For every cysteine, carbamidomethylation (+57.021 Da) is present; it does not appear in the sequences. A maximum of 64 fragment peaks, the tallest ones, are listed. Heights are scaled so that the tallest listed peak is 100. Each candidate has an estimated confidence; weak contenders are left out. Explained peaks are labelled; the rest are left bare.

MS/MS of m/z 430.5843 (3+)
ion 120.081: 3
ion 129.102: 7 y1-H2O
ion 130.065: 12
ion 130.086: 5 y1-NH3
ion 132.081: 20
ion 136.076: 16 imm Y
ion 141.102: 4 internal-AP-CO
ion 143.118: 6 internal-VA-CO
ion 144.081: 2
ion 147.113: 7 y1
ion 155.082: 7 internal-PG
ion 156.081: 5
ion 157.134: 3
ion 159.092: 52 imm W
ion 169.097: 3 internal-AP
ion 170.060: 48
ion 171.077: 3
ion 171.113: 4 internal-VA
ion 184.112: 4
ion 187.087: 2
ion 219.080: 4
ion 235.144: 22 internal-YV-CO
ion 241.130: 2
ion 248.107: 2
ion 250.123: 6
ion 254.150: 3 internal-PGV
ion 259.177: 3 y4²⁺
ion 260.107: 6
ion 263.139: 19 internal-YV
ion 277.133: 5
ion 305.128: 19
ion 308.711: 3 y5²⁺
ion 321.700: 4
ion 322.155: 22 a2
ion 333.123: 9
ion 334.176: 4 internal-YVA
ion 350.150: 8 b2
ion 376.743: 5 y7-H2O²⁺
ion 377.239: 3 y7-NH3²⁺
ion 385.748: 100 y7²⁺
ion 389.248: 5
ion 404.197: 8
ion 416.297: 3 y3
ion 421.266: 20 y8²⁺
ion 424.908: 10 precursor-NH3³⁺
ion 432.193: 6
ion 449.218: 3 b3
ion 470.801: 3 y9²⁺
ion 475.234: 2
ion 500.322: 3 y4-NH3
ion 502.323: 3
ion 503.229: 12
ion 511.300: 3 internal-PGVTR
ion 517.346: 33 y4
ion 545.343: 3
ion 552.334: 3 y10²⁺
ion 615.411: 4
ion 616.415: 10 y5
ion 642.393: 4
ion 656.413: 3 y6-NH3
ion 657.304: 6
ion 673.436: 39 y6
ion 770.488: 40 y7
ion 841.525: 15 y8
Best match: WYVAPGVTRIK 0.99
Theoretical neutral mass: 1288.7292 Da; Bond coverage: 9 of 10; Protein: Bile acid-CoA:amino acid N-acyltransferase (BAAT, Q14032); Organism: Homo sapiens; Observed mass: 1288.731 Da

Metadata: organism=Homo sapiens. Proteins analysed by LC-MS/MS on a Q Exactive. The protease used was trypsin. Fragmentation type: HCD.